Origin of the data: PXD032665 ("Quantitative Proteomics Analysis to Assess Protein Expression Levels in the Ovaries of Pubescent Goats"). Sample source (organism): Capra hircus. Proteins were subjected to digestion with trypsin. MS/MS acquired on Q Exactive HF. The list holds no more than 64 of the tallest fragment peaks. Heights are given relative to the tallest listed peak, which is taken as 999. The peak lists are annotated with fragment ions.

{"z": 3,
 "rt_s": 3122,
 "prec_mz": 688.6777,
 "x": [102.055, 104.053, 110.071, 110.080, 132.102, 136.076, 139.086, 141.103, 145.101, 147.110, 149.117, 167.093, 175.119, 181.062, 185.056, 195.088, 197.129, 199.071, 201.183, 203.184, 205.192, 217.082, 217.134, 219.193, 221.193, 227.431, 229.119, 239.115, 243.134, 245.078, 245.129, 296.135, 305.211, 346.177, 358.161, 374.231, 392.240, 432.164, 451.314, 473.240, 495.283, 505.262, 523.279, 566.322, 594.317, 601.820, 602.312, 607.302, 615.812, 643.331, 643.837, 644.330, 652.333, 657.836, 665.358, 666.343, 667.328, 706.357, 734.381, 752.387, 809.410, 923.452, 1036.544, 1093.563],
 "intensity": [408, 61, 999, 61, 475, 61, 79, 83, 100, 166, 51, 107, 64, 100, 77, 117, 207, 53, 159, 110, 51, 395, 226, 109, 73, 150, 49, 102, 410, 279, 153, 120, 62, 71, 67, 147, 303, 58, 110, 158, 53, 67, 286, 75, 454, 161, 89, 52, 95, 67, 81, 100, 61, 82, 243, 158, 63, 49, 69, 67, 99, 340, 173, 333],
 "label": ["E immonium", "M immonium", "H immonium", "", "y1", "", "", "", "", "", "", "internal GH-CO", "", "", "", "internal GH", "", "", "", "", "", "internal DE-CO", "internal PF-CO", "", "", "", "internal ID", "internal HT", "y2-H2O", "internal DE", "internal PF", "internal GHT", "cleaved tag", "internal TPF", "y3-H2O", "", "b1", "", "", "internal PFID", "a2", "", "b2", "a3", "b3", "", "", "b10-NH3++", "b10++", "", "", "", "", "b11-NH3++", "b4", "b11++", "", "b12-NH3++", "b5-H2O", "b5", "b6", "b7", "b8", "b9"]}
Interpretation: (itraq8)-SMAASGNLGHTPFIDEL
Estimated probability: 99%
Modified residues: an iTRAQ 8-plex tag on the N-terminus
Molecular formula: C83[13C]7H142N23[15N]O29S
Theoretical neutral mass: 2063.0300 Da
Matched intensity: 72%
Bond coverage: 12 of 16
Neutral mass: 2063.011 Da